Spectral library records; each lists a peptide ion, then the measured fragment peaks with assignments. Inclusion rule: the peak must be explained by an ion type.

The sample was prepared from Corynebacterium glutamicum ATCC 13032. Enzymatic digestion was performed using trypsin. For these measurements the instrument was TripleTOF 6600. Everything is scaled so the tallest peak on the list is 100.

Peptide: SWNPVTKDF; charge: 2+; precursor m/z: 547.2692
pk 120.083 21 (imm(F))
pk 159.093 14 (imm(W))
pk 246.124 100 (a2)
pk 274.120 42 (b2)
pk 345.177 10 (y6-NH3²⁺)
pk 409.205 15 (y3)
pk 510.260 8 (y4)
pk 609.334 6 (y5)
pk 820.431 8 (y7)
How sure: secure

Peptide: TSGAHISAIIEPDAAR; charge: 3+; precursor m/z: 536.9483
pk 110.071 23 (imm(H))
pk 175.121 31 (y1)
pk 246.157 35 (y2)
pk 284.150 21 (b6²⁺)
pk 317.196 50 (y3)
pk 432.220 26 (y4)
pk 436.194 15 (b5-H2O)
pk 454.204 27 (b5)
pk 512.247 15 (y5-NH3)
pk 529.274 100 (y5)
pk 658.316 31 (y6)
pk 707.347 15 (b8-H2O)
pk 725.348 27 (b8)
How sure: secure

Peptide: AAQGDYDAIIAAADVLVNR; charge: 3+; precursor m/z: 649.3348
pk 115.085 54 (a2)
pk 136.077 46 (imm(Y))
pk 143.084 29 (b2)
pk 258.111 36 (internal-AAD)
pk 272.141 35 (y2-NH3)
pk 501.322 41 (y4)
pk 589.229 26 (b6-NH3)
pk 600.388 91 (y5)
pk 606.262 25 (b6)
pk 715.417 67 (y6)
pk 792.308 29 (b8)
pk 857.489 100 (y8)
pk 928.514 53 (y9)
pk 1041.607 36 (y10)
How sure: secure